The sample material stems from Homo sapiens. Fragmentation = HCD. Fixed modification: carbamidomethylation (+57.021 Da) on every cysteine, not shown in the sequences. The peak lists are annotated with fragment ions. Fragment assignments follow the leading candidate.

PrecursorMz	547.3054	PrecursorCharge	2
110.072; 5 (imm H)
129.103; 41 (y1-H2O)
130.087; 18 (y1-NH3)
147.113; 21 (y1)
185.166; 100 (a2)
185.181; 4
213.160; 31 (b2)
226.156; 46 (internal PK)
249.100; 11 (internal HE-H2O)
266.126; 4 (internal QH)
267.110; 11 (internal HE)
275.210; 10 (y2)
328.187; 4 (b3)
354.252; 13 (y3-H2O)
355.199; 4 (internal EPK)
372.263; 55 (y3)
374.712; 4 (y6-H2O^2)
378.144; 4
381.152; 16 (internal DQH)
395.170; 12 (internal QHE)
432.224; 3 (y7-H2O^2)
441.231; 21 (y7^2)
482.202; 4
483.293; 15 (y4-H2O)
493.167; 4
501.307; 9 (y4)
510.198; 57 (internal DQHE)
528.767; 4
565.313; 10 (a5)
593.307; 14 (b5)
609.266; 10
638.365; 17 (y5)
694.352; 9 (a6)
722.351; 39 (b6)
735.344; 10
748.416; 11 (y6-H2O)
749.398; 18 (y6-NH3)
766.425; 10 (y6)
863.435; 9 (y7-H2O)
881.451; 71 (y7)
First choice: LVDQHEPKK, probability 0.99
Modifications: none
Molecular formula: C48H80N14O15
Mass error: +3.2 ppm
Intensity explained: 95%
Cleavages seen: 7 of 8
Protein match: Small RNA 2'-O-methyltransferase (HENMT1, Q5T8I9)
Protein positions: 42-50
Neutral mass: 1092.596 Da
Stretches of unproven order: L1-V2